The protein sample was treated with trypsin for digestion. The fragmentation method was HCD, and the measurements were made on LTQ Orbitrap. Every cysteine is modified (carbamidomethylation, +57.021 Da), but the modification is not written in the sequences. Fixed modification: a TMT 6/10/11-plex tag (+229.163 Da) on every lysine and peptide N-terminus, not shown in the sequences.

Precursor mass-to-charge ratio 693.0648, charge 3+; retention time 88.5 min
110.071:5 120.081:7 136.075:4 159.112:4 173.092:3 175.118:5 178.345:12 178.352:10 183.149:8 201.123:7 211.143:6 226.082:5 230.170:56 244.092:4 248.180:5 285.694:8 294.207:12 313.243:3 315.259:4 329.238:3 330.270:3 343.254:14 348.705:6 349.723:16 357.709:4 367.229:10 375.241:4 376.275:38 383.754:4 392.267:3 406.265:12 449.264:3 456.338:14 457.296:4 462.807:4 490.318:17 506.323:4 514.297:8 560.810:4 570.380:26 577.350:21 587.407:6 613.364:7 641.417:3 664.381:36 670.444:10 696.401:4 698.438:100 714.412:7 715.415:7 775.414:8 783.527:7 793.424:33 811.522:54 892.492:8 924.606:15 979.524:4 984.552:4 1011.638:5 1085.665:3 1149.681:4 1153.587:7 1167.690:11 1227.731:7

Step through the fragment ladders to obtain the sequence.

Precursor record: m/z 693.0648 | charge 3+ | neutral mass 2076.173 Da.

y ions read from the C-terminal end; the starting point is water plus a proton (19.018):
y1 376.275: +357.257 = K(+229.16)
y2 490.318: +114.043 = N
y3 577.350: +87.032 = S
y4 664.381: +87.031 = S
y5 793.424: +129.043 = E
y6 892.492: +99.068 = V
y7 979.524: +87.032 = S
y9 1153.587: +174.063 = maybe S + S
End of the y ladder to MH+: 923.59 = a stretch that the mass alone does not identify

The b ions, taken from the N-terminus, build up from a proton (1.007):
b1 343.254: +342.247 = L/I with the terminal +229.16
b2 456.338: +113.084 = L/I
b3 570.380: +114.042 = N
b4 698.438: +128.058 = Q
b5 811.522: +113.084 = L/I
b6 924.606: +113.084 = L/I
b7 1011.638: +87.032 = S

b 1011.638 plus y 979.524 differs from the neutral mass plus two protons by 87.03 = S

The sequence assigned to this spectrum is LLNQILSSSVESSNK, and its computed mass is 2076.183 Da. The ladders do not distinguish L from I.

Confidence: near certain
Fragment ions:
376.275 y1
490.318 y2
577.350 y3
664.381 y4
793.424 y5
892.492 y6
979.524 y7
1153.587 y9
343.254 b1
456.338 b2
570.380 b3
698.438 b4
811.522 b5
924.606 b6
1011.638 b7
775.414 y5-H2O
1167.690 b9-H2O
315.259 a1
670.444 a4
783.527 a5
201.123 internal-LS
230.170 tag ion